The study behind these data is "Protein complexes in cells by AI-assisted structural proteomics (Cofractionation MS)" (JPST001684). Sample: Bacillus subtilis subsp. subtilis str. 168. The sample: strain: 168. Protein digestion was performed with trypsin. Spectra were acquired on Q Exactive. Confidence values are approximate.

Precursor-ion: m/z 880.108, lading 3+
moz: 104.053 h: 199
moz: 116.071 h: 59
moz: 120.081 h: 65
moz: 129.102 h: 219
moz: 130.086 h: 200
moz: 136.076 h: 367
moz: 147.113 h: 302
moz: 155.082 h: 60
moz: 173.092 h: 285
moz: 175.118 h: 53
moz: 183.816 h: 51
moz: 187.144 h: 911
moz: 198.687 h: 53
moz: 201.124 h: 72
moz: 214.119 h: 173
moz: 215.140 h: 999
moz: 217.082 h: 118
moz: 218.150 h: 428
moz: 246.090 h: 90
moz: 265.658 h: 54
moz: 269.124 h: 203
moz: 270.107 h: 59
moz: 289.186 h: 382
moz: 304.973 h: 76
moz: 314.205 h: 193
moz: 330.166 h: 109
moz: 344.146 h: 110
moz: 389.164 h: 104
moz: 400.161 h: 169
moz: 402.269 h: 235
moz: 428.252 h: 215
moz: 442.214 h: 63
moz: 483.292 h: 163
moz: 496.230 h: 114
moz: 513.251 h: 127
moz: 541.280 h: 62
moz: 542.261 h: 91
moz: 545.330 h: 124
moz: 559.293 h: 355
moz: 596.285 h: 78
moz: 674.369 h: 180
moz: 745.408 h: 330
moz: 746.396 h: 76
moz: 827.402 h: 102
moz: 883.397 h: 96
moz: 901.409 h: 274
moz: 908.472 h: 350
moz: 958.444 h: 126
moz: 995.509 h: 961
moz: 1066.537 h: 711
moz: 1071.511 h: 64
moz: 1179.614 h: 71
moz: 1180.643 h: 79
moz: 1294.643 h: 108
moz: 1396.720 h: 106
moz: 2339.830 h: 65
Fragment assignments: y_1 +K = 147.113 | y_2 +A = 218.150 | y_3 +A = 289.186 | y_4 +L = 402.269 | y_5 +E[+14.0157] = 545.330 | y_6 +E = 674.369 | y_7 +A = 745.408 | y_8 +Y = 908.472 | y_9 +S = 995.509 | y_10 +A = 1066.537 | y_11 +L = 1179.614 | y_12 +D = 1294.643 | b_2 +TL = 215.140 | b_3 +V = 314.205 | b_4 +N = 428.252 | b_5 +M = 559.293 | b_8 +PGN = 827.402 | b_9 +M = 958.444 | b_10 +L = 1071.511 | y_1-H2O = 129.102 | y_1-NH3 = 130.086 | y_2-NH3 = 201.124 | b_5-H2O = 541.280 | b_5-NH3 = 542.261 | a_2 = 187.144 | int(PG) = 155.082 | int(TA) = 173.092 | int(VN) = 214.119 | int(TD) = 217.082 | int(NM) = 246.090 | int(PGN) = 269.124 | int(TDL) = 330.166 | int(AEE[+14.0157]) = 344.146 | int(TATD) = 389.164 | int(NMPG) = 400.161 | int(VNMP) = 442.214 | int(PGNML) = 513.251 | M immonium = 104.053 | Y immonium = 136.076
Rank 1: TLVNMPGNMLTATDLASYAEE[+14.0157]LAAK - 0.90
Elemental formula: C114H188N28O39S2 | Bond coverage: 19 of 24 | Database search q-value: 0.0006 | Protein match: Probable cytosol aminopeptidase (pepA, O32106) | Position in protein: 183-207 | Order not fixed by the main ion series: T1-L2, P6-N8, T11-T13